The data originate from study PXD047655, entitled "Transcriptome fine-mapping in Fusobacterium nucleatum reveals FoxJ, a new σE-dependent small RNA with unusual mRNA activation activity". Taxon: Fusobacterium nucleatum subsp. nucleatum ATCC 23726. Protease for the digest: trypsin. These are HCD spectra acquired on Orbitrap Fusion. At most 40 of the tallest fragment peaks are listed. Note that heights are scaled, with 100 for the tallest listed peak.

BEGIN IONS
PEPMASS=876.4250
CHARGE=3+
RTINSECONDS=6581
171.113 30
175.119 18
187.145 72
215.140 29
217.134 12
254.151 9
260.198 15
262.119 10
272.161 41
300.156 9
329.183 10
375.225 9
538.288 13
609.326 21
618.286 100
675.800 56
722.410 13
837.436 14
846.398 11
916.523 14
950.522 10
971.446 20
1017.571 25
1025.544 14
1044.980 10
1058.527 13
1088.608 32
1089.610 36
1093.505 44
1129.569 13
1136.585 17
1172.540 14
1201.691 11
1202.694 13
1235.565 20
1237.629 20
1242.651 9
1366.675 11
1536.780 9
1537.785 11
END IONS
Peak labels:
ion	m/z
y(10)++	618.286
y(11)++	675.800
y(18)++	1093.505
int(IGT)	272.161
b(2)	171.113
y(10)	1235.565
y(16)++	971.446
y(1)	175.119
y(20)++	1172.540
y(14)++	846.398
y(17)++	1044.980
int(IGT-H2O)	254.151
Likeliest peptide: VAIGTPFSYILDN[+0.9840]C[+57.0215]GINREEMAR (confidence 0.90)
Modifications: deamidation on N13 and carbamidomethylation on C14 | Calculated mass: 2626.2520 Da | Mass error: +0.5 ppm | Explained intensity: 44% | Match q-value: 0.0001 | Observed mass: 2626.253 Da